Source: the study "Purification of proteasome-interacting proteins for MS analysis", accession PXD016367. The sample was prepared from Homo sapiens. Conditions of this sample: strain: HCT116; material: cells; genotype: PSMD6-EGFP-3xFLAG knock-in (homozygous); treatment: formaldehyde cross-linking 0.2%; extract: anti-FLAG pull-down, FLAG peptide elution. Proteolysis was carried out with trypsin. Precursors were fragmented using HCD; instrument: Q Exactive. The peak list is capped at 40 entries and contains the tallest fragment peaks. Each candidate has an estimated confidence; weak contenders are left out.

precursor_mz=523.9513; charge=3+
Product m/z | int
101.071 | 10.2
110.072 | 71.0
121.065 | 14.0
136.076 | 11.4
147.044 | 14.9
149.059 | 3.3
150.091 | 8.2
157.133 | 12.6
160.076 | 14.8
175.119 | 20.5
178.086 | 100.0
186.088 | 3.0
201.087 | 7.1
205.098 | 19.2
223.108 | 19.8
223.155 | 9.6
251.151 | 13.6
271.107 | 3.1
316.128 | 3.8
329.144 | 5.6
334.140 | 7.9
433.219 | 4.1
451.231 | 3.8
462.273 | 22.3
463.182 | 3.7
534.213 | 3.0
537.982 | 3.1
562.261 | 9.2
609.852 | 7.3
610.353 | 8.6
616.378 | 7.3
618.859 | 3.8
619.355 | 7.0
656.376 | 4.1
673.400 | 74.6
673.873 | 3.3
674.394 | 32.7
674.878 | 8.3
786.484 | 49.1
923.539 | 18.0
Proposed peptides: {"(+42.01)-YQEALHLGSQLLR": "85%"}
Calculated mass: 1568.8311 Da
Explained intensity: 72%
Bond coverage: 7 of 12
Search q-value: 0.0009
Protein's organism: Homo sapiens
Residues whose order the peaks leave open: Y1-Q2, A4-L5, S9-L12
Fragment assignments:
* 178.086 = a1
* 673.400 = y6
* 110.072 = immonium H
* 786.484 = y7
* 462.273 = y8(2+)
* 175.119 = y1
* 923.539 = y8
* 251.151 = int LH
* 136.076 = immonium Y
* 101.071 = immonium Q
* 223.155 = int LH-28
* 610.353 = y11-18(2+)+i
* 334.140 = b2
* 616.378 = y5
* 609.852 = y11-18(2+)
* 201.087 = int EA
* 329.144 = int QEA
* 656.376 = y6-17
* 316.128 = b2-18
* 618.859 = y11(2+)
* 451.231 = int EALH
* 463.182 = b3
* 673.873 = y12-18(2+)